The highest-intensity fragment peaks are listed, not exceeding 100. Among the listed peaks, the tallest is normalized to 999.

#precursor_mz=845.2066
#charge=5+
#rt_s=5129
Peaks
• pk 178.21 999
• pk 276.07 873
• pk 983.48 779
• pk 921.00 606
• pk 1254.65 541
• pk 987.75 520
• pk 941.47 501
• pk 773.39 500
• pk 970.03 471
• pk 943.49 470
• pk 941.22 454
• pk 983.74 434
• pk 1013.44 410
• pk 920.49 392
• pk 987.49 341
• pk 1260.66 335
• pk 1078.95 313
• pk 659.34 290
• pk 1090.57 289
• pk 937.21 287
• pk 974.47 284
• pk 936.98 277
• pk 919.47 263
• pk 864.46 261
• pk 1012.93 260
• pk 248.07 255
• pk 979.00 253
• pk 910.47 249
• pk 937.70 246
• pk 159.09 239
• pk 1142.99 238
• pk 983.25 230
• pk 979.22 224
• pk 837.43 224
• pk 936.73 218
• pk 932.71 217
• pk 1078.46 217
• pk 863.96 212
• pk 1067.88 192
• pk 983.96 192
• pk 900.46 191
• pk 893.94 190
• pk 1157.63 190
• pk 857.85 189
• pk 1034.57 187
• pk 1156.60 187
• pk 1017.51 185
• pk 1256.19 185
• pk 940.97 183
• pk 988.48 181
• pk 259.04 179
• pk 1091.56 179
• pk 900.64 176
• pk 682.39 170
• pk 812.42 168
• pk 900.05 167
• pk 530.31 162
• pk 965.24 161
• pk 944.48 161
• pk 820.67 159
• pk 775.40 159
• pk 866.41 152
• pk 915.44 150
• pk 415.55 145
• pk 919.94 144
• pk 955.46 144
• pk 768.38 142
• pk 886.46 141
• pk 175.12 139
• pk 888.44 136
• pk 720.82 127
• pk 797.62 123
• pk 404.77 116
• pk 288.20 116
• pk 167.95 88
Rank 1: DC(cam)WSTC(cam)TLSHDIHTPVNMQVLK(gg)SHGLFGLNENQLR [high, 99%]
Molecular formula: C180H281N55O57S3
Monoisotopic mass: 4220.9943 Da
Cleavages seen: 17 of 34
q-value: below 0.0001
Protein match: Zinc finger CCCH-type antiviral protein 1-like (ZC3HAV1L, Q96H79)
Assigned peaks:
imm W: 159.09
y1: 175.12
a2: 248.07
b2: 276.07
y2: 288.20
y4: 530.31
y5: 659.34
y6: 773.39
b14²⁺: 857.85
y14²⁺: 863.96
y14²⁺+i: 864.46
y7: 886.46
y15²⁺: 920.49
y15²⁺+i: 921.00
y8: 943.49
y16²⁺: 970.03
b17²⁺: 1012.93
b17²⁺+i: 1013.44
b18²⁺: 1078.46
b18²⁺+i: 1078.95
y9: 1090.57
y19²⁺: 1156.60
y21²⁺: 1254.65
y11: 1260.66

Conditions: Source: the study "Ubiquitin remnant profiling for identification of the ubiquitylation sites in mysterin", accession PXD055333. The sample material stems from Homo sapiens. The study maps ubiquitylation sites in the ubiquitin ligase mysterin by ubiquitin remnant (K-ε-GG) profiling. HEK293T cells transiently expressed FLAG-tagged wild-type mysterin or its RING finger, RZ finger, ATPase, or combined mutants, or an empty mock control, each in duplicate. Conditions of this sample: strain: HEK293T; material: cells; genotype: mysterin RING finger and ATPase mutant (H4014N/K2426A/K2775A) overexpression; extract: K-ε-GG ubiquitin remnant peptide enrichment. Cleaved with trypsin. Acquisition: HCD on Orbitrap Fusion Lumos.